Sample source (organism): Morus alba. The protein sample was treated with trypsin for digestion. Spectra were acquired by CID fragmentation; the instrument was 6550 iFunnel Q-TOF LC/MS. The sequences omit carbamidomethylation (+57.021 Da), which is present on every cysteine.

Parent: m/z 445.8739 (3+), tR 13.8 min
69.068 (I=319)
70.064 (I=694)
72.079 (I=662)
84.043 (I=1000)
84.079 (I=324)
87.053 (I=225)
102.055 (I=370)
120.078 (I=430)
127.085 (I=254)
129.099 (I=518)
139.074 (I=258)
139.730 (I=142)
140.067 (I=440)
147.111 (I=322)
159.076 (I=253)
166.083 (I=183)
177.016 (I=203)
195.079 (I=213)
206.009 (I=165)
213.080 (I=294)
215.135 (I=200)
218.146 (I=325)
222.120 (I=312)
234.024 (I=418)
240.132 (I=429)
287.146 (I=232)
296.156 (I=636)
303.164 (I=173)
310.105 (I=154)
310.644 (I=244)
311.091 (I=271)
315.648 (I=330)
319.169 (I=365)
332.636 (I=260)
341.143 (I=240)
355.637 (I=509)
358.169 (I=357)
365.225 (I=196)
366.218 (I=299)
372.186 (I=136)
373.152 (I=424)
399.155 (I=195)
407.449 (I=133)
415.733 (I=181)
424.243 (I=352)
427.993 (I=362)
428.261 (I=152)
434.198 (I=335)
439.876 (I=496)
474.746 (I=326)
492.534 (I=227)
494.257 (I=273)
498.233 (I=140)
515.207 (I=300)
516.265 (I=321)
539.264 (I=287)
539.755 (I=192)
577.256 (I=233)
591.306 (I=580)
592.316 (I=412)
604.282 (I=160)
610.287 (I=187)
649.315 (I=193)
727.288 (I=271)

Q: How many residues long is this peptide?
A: Its length is 11 residues.

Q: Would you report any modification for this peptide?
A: Negative.

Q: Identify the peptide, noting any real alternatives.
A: EEEKNDPEFAK
Match probability: 99%

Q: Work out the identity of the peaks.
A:
- 84.043: immonium E-H2O
- 70.064: immonium P
- 296.156: y_5^2
- 591.306: y_5
- 439.876: parent-H2O^3
- 120.078: immonium F
- 373.152: b_6^2
- 102.055: a_1
- 358.169: int(KND)
- 474.746: y_8^2
- 218.146: y_2
- 84.079: immonium K-NH3
- 147.111: y_1
- 539.264: y_9^2
- 494.257: y_4
- 727.288: b_6-H2O
- 365.225: y_3
- 372.186: int(EKN)